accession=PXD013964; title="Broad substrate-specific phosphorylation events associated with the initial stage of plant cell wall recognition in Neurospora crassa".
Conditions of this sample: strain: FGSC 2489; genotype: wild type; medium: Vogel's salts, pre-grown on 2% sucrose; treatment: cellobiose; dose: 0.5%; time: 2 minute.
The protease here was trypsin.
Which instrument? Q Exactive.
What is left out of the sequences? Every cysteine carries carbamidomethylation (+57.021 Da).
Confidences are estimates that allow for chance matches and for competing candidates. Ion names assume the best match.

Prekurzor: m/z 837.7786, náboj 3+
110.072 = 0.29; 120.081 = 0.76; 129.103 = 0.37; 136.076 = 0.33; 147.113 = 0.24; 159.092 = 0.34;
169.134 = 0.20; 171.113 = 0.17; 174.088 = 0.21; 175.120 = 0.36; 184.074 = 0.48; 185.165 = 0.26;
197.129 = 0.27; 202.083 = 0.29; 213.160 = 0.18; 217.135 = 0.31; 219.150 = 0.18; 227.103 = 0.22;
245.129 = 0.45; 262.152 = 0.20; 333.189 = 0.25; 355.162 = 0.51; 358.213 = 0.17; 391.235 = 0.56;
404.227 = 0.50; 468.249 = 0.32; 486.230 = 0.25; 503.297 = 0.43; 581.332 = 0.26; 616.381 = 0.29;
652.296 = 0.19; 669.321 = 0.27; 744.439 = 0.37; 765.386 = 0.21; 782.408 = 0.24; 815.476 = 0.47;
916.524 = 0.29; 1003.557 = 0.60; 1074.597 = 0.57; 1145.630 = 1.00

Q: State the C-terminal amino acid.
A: Arginine [R].

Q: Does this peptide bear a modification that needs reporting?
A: No reportable modification.

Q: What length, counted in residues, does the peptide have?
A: 25 amino acid residues.

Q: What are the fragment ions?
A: 175.120: y1; 262.152: y2; 333.189: y3; 404.227: y4; 503.297: y5; 616.381: y6; 744.439: y7; 815.476: y8; 916.524: y9; 1003.557: y10; 1074.597: y11; 1145.630: y12; 202.083: b2; 669.321: b6; 782.408: b7; 184.074: b2-H2O; 652.296: b6-NH3; 765.386: b7-NH3; 174.088: a2; 171.113: internal VA; 185.165: internal IV-CO; 213.160: internal IV; 227.103: internal PE; 355.162: internal PEQ; 468.249: internal PEQL; 581.332: internal PEQLI

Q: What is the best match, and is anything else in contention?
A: NSPEQLIVASNNVAASTAQLVAASR, probability 99%